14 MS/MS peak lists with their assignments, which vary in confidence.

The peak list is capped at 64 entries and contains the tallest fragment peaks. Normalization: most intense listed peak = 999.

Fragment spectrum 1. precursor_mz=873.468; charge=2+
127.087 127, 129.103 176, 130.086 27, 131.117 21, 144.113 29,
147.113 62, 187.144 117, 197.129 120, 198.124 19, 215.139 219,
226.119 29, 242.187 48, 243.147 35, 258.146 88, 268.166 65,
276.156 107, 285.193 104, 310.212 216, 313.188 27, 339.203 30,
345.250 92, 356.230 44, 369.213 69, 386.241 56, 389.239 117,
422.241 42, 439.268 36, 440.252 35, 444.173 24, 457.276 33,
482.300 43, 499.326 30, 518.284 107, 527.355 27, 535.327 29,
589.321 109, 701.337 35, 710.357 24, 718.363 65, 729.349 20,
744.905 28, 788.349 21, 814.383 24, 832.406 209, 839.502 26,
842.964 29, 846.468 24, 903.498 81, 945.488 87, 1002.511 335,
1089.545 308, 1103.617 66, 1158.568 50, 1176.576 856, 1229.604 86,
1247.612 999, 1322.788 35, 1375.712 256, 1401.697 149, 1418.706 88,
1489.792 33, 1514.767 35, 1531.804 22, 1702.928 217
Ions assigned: [(147.113, "y1"), (276.156, "y2"), (389.239, "y3"), (518.284, "y4"), (589.321, "y5"), (718.363, "y6"), (832.406, "y7"), (945.488, "y8"), (1002.511, "y9"), (1089.545, "y10"), (1176.576, "y11"), (1247.612, "y12"), (1418.706, "y13"), (1531.804, "y14"), (215.139, "b2"), (499.326, "b4"), (129.103, "y1-H2O"), (130.086, "y1-NH3"), (258.146, "y2-H2O"), (701.337, "y6-NH3"), (1158.568, "y11-H2O"), (1229.604, "y12-H2O"), (1401.697, "y13-NH3"), (1514.767, "y14-NH3"), (197.129, "b2-H2O"), (310.212, "b3-H2O"), (482.300, "b4-NH3"), (187.144, "a2"), (243.147, "int. K(+43.01)A"), (285.193, "int. IK(+43.01)"), (356.230, "int. IK(+43.01)A"), (386.241, "int. TIK(+43.01)"), (444.173, "int. NEAE"), (457.276, "int. TIK(+43.01)A")]
Candidate: ITIK(+43.01)ASSGLNEAEIEK (very likely)
Calculated monoisotopic mass: 1744.9207 Da | Share of listed intensity explained: 76% | Protein's organism: Enterobacter cloacae

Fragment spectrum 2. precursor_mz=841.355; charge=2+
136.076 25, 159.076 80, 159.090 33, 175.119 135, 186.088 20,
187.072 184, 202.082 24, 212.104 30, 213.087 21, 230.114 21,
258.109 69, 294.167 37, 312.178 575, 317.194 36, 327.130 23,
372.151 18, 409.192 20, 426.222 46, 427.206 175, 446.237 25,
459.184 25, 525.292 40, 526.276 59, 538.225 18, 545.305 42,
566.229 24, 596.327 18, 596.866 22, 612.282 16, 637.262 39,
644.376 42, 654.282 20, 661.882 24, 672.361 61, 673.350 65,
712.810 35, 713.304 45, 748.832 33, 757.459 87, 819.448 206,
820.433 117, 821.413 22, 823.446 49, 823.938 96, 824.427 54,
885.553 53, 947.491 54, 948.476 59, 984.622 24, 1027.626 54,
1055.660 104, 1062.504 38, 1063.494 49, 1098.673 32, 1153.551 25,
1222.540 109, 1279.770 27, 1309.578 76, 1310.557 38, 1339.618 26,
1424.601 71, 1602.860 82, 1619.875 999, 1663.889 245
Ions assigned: [(175.119, "y1"), (312.178, "y2"), (427.206, "y3"), (526.276, "y4"), (673.350, "y5"), (948.476, "y7"), (1063.494, "y8"), (1310.557, "y10"), (1424.601, "y11"), (712.810, "y11++"), (187.072, "b2"), (258.109, "b3"), (372.151, "b4"), (459.184, "b5"), (294.167, "y2-H2O"), (409.192, "y3-H2O"), (159.076, "a2"), (230.114, "a3")]
Candidate: DAANSC(+57.02)DQFFVN(+0.98)HR (very likely)
Calculated monoisotopic mass: 1680.6951 Da | Share of listed intensity explained: 34% | Protein's organism: Enterobacter cloacae

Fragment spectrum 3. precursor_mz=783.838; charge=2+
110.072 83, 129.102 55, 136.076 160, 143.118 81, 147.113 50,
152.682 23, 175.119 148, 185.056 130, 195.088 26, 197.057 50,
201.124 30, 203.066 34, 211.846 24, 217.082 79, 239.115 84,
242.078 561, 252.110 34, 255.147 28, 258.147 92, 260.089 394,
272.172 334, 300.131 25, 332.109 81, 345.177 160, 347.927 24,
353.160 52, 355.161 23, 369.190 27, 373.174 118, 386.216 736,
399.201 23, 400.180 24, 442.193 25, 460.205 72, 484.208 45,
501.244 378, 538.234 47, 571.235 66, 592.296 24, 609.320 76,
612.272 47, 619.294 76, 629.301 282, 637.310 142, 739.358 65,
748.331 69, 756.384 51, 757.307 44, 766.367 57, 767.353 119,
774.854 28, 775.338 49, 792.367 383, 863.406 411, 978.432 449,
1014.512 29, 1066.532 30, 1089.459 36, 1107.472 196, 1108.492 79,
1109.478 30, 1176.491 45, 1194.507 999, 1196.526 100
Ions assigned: [(175.119, "y1"), (272.172, "y2"), (386.216, "y3"), (501.244, "y4"), (629.301, "y5"), (792.367, "y6"), (863.406, "y7"), (978.432, "y8"), (1107.472, "y9"), (1194.507, "y10"), (203.066, "b2"), (260.089, "b3"), (373.174, "b4"), (460.205, "b5"), (255.147, "y2-NH3"), (369.190, "y3-NH3"), (612.272, "y5-NH3"), (1089.459, "y9-H2O"), (1176.491, "y10-H2O"), (185.056, "b2-H2O"), (242.078, "b3-H2O"), (355.161, "b4-H2O"), (442.193, "b5-H2O"), (571.235, "b6-H2O"), (757.307, "b8-H2O"), (345.177, "a4"), (201.124, "int. LS"), (217.082, "int. SE"), (258.147, "int. SGL"), (332.109, "int. SED"), (136.076, "immonium Y")]
Candidate: DSGLSEDAYQN(+0.98)NPR (near certain)
Calculated monoisotopic mass: 1565.6594 Da | Share of listed intensity explained: 79% | Protein's organism: Enterobacter cloacae

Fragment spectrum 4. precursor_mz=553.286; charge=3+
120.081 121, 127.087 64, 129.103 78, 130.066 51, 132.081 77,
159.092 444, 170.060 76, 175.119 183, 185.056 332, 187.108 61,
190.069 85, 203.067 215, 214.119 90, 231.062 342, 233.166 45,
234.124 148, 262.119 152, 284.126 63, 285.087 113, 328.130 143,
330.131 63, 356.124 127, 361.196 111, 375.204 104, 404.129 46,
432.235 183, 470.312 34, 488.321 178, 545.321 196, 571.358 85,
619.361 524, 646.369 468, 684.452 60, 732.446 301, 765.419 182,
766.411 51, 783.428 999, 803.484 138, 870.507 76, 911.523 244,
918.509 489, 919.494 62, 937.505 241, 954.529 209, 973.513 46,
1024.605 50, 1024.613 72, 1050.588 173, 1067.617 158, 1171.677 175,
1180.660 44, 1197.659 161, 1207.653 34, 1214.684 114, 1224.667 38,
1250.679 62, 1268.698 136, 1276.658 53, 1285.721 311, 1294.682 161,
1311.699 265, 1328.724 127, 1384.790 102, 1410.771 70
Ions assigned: [(175.119, "y1"), (361.196, "y2"), (432.235, "y3"), (545.321, "y4"), (646.369, "y5"), (783.428, "y6"), (954.529, "y7"), (1067.617, "y8"), (1214.684, "y9"), (1328.724, "y10"), (231.062, "b2"), (330.131, "b3"), (765.419, "y6-H2O"), (937.505, "y7-NH3"), (1050.588, "y8-NH3"), (1197.659, "y9-NH3"), (1311.699, "y10-NH3"), (1410.771, "y11-NH3"), (203.067, "a2"), (214.119, "int. VN"), (234.124, "int. NF-CO"), (262.119, "int. NF"), (375.204, "int. NFL"), (120.081, "immonium F"), (159.092, "immonium W")]
Candidate: DDVNFLK(+43.01)HTLAWR (very likely)
Calculated monoisotopic mass: 1656.8372 Da | Share of listed intensity explained: 53%

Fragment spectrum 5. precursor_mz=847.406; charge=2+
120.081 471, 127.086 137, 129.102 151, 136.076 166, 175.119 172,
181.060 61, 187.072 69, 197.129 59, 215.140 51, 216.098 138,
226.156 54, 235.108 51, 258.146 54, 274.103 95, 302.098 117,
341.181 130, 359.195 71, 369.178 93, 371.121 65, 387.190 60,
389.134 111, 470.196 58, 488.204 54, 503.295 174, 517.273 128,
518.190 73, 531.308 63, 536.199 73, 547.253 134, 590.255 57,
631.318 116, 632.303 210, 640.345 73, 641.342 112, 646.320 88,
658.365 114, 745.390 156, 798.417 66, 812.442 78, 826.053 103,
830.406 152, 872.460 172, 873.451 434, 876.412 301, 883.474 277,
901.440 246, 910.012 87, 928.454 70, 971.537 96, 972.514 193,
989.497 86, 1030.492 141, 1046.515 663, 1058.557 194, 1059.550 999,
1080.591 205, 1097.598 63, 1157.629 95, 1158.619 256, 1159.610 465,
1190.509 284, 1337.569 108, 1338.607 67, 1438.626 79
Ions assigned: [(175.119, "y1"), (517.273, "y4"), (632.303, "y5"), (745.390, "y6"), (873.451, "y7"), (972.514, "y8"), (1059.550, "y9"), (1158.619, "y10"), (235.108, "b2"), (536.199, "b5"), (518.190, "b5-H2O"), (302.098, "int. DGE"), (389.134, "int. SDGE"), (120.081, "immonium F")]
Candidate: FSDGEVSVQIN(+0.98)ENVR (very likely)
Calculated monoisotopic mass: 1692.7955 Da | Share of listed intensity explained: 34% | Protein's organism: Enterobacter cloacae

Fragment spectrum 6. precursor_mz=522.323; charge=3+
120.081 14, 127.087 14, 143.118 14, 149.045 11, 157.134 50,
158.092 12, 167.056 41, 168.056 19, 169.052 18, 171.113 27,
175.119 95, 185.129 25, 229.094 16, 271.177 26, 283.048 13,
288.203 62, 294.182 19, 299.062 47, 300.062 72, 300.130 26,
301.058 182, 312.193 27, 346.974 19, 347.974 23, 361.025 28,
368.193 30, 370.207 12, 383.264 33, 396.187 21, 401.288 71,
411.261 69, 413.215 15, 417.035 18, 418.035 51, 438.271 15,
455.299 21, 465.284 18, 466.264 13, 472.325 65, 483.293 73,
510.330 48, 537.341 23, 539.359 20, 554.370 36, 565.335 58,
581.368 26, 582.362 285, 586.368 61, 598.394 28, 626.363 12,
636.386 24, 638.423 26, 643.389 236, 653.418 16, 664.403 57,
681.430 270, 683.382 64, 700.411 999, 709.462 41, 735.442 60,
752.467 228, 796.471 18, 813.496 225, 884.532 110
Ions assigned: [(175.119, "y1"), (288.203, "y2"), (401.288, "y3"), (472.325, "y4"), (586.368, "y5"), (643.389, "y6"), (700.411, "y7"), (813.496, "y8"), (884.532, "y9"), (370.207, "b3"), (483.293, "b4"), (582.362, "b5"), (681.430, "b6"), (752.467, "b7"), (158.092, "y1-NH3"), (271.177, "y2-NH3"), (455.299, "y4-NH3"), (626.363, "y6-NH3"), (683.382, "y7-NH3"), (796.471, "y8-NH3"), (465.284, "b4-H2O"), (466.264, "b4-NH3"), (565.335, "b5-NH3"), (664.403, "b6-NH3"), (735.442, "b7-NH3"), (554.370, "a5"), (143.118, "int. VA-CO"), (157.134, "int. AL-CO"), (171.113, "int. VA"), (185.129, "int. AL"), (229.094, "int. GGN"), (294.182, "int. PTL-H2O"), (300.130, "int. GGNA"), (312.193, "int. PTL"), (383.264, "int. LVVA"), (411.261, "int. PTLV"), (510.330, "int. PTLVV"), (581.368, "int. PTLVVA")]
Candidate: (+43.01)-KPTLVVALGGNALLR (likely) or K(+43.01)PTLVVALGGNALLR (long shot)
Same sequence; the site is what is uncertain.
Protein's organism: Enterobacter cloacae

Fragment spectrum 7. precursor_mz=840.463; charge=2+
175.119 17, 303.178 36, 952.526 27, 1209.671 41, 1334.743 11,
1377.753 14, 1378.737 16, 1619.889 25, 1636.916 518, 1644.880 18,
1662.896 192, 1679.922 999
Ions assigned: [(175.119, "y1"), (303.178, "y2"), (952.526, "y8"), (1209.671, "y10"), (1377.753, "b12"), (1679.922, "parent")]
Candidate: (+43.01)-LKGETRPVNPLEQR (long shot) or LK(+43.01)GETRPVNPLEQR (long shot)
Same sequence; the site is what is uncertain.

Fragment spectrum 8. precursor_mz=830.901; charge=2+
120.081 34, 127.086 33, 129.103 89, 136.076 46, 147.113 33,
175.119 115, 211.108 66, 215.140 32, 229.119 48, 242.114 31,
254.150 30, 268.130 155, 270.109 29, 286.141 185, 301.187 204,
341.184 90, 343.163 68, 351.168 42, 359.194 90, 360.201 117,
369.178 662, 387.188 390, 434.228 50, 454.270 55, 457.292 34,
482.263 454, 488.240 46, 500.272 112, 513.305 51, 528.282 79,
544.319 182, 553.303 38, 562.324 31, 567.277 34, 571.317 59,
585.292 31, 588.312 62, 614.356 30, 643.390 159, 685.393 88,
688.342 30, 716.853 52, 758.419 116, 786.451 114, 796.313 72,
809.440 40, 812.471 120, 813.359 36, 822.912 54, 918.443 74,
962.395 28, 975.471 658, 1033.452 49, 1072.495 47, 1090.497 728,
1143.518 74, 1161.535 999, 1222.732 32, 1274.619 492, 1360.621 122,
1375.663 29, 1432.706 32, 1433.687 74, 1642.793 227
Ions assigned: [(147.113, "y1"), (301.187, "y3"), (457.292, "y4"), (544.319, "y5"), (643.390, "y6"), (758.419, "y7"), (918.443, "y8"), (975.471, "y9"), (488.240, "y9++"), (1090.497, "y10"), (1161.535, "y11"), (1274.619, "y12"), (1375.663, "y13"), (688.342, "y13++"), (716.853, "y14++"), (229.119, "b2"), (286.141, "b3"), (387.188, "b4"), (500.272, "b5"), (571.317, "b6"), (1360.621, "b13"), (129.103, "y1-H2O"), (1072.495, "y10-H2O"), (1143.518, "y11-H2O"), (211.108, "b2-H2O"), (268.130, "b3-H2O"), (369.178, "b4-H2O"), (482.263, "b5-H2O"), (553.303, "b6-H2O"), (359.194, "a4"), (215.140, "int. TL")]
Candidate: (+27.99)-VTGTLADGC(+57.02)DVSRPGK (very likely)
Calculated monoisotopic mass: 1659.7886 Da | Share of listed intensity explained: 76%

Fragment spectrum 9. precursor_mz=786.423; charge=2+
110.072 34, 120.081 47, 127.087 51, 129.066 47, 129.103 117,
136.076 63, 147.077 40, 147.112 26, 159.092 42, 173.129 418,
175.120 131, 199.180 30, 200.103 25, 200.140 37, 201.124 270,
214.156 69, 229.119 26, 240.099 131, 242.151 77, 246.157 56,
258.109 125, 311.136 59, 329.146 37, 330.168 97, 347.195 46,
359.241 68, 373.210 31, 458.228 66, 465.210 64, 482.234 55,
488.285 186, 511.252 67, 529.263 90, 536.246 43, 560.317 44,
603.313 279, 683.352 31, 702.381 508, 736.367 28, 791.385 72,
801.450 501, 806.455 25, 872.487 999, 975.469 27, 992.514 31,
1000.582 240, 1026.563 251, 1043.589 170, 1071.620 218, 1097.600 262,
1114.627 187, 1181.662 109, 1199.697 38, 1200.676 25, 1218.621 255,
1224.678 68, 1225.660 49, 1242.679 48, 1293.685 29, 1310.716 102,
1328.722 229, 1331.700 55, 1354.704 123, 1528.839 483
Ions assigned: [(175.120, "y1"), (246.157, "y2"), (359.241, "y3"), (488.285, "y4"), (603.313, "y5"), (702.381, "y6"), (801.450, "y7"), (872.487, "y8"), (1000.582, "y9"), (1071.620, "y10"), (201.124, "b2"), (1181.662, "y11-H2O"), (1354.704, "y12-NH3"), (173.129, "a2"), (200.103, "int. QA"), (200.140, "int. AK")]
Candidate: TVD(+57.02)QAKAVVDELAR (likely)

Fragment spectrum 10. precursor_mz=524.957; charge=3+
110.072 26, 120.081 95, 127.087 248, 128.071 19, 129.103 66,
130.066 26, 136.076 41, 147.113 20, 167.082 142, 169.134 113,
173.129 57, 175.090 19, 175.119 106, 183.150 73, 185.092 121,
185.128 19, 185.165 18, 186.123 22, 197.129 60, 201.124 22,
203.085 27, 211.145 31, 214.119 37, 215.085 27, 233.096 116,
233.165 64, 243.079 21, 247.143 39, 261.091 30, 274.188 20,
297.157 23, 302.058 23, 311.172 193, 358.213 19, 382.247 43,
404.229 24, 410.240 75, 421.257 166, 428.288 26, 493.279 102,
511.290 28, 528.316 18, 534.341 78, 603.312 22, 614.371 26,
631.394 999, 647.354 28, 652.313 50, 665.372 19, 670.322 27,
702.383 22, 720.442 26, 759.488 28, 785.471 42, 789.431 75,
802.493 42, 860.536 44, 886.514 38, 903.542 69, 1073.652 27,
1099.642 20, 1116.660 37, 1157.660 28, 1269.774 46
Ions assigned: [(175.119, "y1"), (274.188, "y2"), (421.257, "y3"), (534.341, "y4"), (631.394, "y5"), (802.493, "y6"), (903.542, "y7"), (1116.660, "y9"), (261.091, "b2"), (670.322, "b6"), (404.229, "y3-NH3"), (614.371, "y5-NH3"), (785.471, "y6-NH3"), (886.514, "y7-NH3"), (243.079, "b2-H2O"), (652.313, "b6-H2O"), (233.096, "a2"), (169.134, "int. PV-CO"), (173.129, "int. VT-CO"), (183.150, "int. PI-CO"), (186.123, "int. VN-CO"), (197.129, "int. PV"), (201.124, "int. VT"), (211.145, "int. PI"), (214.119, "int. VN"), (247.143, "int. FV"), (311.172, "int. PVN"), (358.213, "int. PIF"), (382.247, "int. K(+43.01)PI"), (410.240, "int. PVNV"), (511.290, "int. PVNVT"), (120.081, "immonium F")]
Candidate: EMPVNVTK(+43.01)PIFVR (very likely)
Calculated monoisotopic mass: 1571.8494 Da | Share of listed intensity explained: 66% | Protein's organism: Enterobacter cloacae

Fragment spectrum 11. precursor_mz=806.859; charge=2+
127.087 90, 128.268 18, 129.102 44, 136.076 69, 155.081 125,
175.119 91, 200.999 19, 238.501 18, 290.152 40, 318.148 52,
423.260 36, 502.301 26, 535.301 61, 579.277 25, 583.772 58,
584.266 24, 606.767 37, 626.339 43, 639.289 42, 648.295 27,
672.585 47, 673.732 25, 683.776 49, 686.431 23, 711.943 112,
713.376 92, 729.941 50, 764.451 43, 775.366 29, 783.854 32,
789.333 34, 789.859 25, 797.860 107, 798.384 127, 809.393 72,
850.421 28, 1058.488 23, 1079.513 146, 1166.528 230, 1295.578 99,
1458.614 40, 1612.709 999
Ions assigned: [(175.119, "y1"), (626.339, "y6"), (713.376, "y7"), (850.421, "y8"), (1079.513, "y11"), (1166.528, "y12"), (583.772, "y12++"), (1295.578, "y13"), (648.295, "y13++"), (1458.614, "y14"), (155.081, "b2"), (318.148, "b3"), (639.289, "y13-H2O++"), (127.087, "a2"), (290.152, "a3"), (797.860, "parent-H2O++"), (1612.709, "parent"), (136.076, "immonium Y")]
Candidate: GPYESGS(+27.99)GHSSGLGHR (likely)

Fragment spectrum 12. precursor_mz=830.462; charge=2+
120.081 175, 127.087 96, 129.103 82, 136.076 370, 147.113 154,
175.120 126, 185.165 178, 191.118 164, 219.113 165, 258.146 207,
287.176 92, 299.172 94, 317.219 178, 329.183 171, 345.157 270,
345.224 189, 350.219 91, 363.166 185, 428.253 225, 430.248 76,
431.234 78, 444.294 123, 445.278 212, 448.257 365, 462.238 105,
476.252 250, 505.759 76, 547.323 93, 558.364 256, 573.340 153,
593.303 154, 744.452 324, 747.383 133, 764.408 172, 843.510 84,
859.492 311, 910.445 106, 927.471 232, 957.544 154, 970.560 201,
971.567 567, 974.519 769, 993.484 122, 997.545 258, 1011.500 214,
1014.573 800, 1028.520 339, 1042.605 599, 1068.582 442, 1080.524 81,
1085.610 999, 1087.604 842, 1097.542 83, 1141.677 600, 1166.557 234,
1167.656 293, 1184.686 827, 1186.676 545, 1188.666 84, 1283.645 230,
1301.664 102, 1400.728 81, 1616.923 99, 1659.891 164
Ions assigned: [(175.120, "y1"), (345.224, "y3"), (444.294, "y4"), (573.340, "y5"), (843.510, "y7"), (957.544, "y8"), (1014.573, "y9"), (1085.610, "y10"), (1184.686, "y11"), (219.113, "b2"), (363.166, "b4"), (476.252, "b5"), (1087.604, "b11"), (997.545, "y9-NH3"), (1068.582, "y10-NH3"), (1167.656, "y11-NH3"), (345.157, "b4-H2O"), (191.118, "a2"), (448.257, "a5"), (258.146, "int. SGI"), (120.081, "immonium F")]
Candidate: AFSGIVAGNVK(+43.01)EVGIR (very likely)
Calculated monoisotopic mass: 1658.9104 Da | Share of listed intensity explained: 44%

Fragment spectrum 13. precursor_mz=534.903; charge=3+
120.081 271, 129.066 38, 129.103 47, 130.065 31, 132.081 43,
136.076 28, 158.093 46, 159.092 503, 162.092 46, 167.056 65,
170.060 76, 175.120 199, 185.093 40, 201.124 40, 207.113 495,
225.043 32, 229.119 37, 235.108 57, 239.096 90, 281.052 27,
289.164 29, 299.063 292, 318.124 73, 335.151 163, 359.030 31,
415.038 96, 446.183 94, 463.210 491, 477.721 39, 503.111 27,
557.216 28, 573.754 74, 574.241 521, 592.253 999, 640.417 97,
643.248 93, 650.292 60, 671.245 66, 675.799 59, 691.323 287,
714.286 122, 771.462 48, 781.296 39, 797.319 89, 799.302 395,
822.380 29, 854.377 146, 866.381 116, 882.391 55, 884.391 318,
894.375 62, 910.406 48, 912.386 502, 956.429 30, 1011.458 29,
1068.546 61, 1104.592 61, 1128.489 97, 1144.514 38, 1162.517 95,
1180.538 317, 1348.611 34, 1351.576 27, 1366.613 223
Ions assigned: [(175.120, "y1"), (335.151, "y2"), (463.210, "y3"), (592.253, "y4"), (691.323, "y5"), (235.108, "b2"), (671.245, "b5"), (799.302, "b7"), (912.386, "b8"), (1011.458, "b9"), (158.093, "y1-NH3"), (318.124, "y2-NH3"), (446.183, "y3-NH3"), (574.241, "y4-H2O"), (1351.576, "y11-NH3"), (675.799, "y11-H2O++"), (781.296, "b7-H2O"), (894.375, "b8-H2O"), (207.113, "a2"), (643.248, "a5"), (884.391, "a8"), (129.066, "int. AG"), (201.124, "int. VE-CO"), (229.119, "int. VE"), (120.081, "immonium F"), (159.092, "immonium W")]
Candidate: SFWPEAGLVEQC(+57.02)R and an aluminium ion in place of three protons (+23.958 Da), position not fixed by the fragments (very likely)

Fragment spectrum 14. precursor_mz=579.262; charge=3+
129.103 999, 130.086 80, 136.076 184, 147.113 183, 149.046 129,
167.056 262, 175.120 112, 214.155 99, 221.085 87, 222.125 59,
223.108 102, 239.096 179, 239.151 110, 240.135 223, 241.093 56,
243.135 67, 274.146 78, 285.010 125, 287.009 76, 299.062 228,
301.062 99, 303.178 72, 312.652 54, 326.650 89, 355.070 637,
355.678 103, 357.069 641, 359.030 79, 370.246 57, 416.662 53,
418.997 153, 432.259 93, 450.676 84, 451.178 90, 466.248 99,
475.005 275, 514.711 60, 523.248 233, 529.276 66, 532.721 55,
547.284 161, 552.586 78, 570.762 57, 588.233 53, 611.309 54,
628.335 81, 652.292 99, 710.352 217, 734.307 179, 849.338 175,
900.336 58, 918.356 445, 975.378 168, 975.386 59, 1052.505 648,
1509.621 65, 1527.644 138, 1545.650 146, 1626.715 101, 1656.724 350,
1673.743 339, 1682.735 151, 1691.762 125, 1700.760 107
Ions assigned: [(147.113, "y1"), (432.259, "y3"), (547.284, "y4"), (274.146, "y4++"), (710.352, "y5"), (355.678, "y5++"), (370.246, "b3"), (523.248, "b4"), (652.292, "b5"), (326.650, "b5++"), (129.103, "y1-H2O"), (130.086, "y1-NH3"), (529.276, "y4-H2O"), (239.151, "b2-H2O"), (240.135, "b2-NH3"), (136.076, "immonium Y")]
Candidate: KQIEEATSDYDREK with an aluminium ion in place of three protons (+23.958 Da); the site is not settled (very likely)

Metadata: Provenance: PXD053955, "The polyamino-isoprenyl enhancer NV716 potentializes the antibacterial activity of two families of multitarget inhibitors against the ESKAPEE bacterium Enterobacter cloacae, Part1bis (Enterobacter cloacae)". Taxon: Enterobacter cloacae. Peptides were produced with trypsin as the protease. Recorded on Q Exactive Plus. Note that fragments of known charge are reported as if singly charged.